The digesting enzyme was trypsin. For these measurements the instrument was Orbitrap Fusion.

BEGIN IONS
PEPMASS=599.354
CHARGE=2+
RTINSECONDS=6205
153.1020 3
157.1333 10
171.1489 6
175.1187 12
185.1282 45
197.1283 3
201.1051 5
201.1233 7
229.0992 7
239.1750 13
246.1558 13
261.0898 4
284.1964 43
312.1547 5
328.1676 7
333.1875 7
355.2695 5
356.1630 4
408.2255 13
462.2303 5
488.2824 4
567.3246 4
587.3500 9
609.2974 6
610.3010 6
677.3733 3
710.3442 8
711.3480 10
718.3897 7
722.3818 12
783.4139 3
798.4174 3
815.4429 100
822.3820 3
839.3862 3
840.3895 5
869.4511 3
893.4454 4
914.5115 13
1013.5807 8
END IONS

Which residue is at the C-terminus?
Arginine, R.

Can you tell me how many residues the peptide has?
Peptide length = 11 residues.

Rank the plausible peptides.
LAVVPMVLEAR
Certainty: near certain, 99%

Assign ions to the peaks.
175.1187 -> y_1, 246.1558 -> y_2, 488.2824 -> y_4, 587.3500 -> y_5, 718.3897 -> y_6, 815.4429 -> y_7, 408.2255 -> y_7(2+), 914.5115 -> y_8, 1013.5807 -> y_9, 185.1282 -> b_2, 284.1964 -> b_3, 798.4174 -> y_7-NH3, 157.1333 -> a_2, 197.1283 -> int VP, 201.1051 -> int PM-CO, 229.0992 -> int PM, 328.1676 -> int VPM